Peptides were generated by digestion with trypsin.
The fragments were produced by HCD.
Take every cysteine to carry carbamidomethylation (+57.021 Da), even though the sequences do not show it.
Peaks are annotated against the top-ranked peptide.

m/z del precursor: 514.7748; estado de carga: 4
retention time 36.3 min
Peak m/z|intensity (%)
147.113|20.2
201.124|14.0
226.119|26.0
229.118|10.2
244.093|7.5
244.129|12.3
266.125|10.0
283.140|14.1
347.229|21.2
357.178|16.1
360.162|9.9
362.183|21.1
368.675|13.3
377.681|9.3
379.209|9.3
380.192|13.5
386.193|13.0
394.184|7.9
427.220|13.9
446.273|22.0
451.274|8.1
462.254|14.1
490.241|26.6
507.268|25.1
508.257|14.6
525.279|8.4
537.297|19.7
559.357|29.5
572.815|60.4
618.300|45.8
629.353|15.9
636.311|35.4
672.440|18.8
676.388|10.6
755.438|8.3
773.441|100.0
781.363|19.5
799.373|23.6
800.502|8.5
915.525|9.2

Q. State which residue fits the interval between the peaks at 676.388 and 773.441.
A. Observed difference: 97.053. Matching residue: proline (P). Residue mass: 97.053.

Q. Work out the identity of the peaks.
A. [(147.113, "y1"), (347.229, "y3"), (462.254, "y4"), (676.388, "y6"), (773.441, "y7"), (451.274, "y8^2"), (537.297, "y10^2"), (572.815, "y11^2"), (629.353, "y12^2"), (380.192, "b3"), (508.257, "b4"), (636.311, "b5"), (799.373, "b6"), (362.183, "b3-18"), (490.241, "b4-18"), (618.300, "b5-18"), (781.363, "b6-18"), (201.124, "internal SL"), (244.093, "internal AGD"), (244.129, "internal DK"), (266.125, "internal HQ"), (379.209, "internal LHQ"), (394.184, "internal HQQ"), (427.220, "internal PTLD"), (507.268, "internal LHQQ")]

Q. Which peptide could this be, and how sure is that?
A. ELHQQYLAGDKPTLDSLK, probability 99%
Looks chimeric with: LDQLITAVR (2+, m/z 514.81): b2 229.118, b3 357.178, y4 446.273, y5 559.357, y6 672.440, y7 800.502, y8 915.525